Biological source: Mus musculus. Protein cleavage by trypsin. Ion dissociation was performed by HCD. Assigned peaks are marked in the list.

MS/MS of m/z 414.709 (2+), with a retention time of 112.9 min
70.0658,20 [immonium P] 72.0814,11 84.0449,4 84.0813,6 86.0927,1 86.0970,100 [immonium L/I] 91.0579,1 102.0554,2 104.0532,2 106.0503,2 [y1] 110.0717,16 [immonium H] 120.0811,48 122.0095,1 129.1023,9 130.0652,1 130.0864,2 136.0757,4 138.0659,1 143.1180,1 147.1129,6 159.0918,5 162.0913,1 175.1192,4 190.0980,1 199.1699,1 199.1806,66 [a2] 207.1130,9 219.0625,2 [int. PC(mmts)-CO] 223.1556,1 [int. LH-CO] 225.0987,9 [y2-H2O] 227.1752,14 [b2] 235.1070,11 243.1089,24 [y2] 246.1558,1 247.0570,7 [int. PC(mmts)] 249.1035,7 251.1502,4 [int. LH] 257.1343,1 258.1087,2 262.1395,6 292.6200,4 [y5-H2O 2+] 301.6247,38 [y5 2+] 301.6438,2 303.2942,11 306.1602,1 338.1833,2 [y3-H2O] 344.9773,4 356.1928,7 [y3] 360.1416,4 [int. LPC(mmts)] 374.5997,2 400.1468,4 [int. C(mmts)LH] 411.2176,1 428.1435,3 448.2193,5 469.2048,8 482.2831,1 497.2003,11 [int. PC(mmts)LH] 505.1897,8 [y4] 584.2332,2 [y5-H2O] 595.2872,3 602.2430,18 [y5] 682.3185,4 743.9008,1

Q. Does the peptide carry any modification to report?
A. Yes, the peptide carries methylthio (MMTS) blocking on C4.

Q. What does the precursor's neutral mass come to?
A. Result 827.403 Da; calc: (m/z − 1.00728) × 2.

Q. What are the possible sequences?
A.
* LLPC(mmts)LHS (0.98)

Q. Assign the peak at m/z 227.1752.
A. The ion b2 gives the peak at m/z 227.1752; it corresponds to the first 2 residues (LL), charge 1+.

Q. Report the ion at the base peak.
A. Peak m/z 86.0970 -> immonium L/I: the immonium ion of leucine or isoleucine.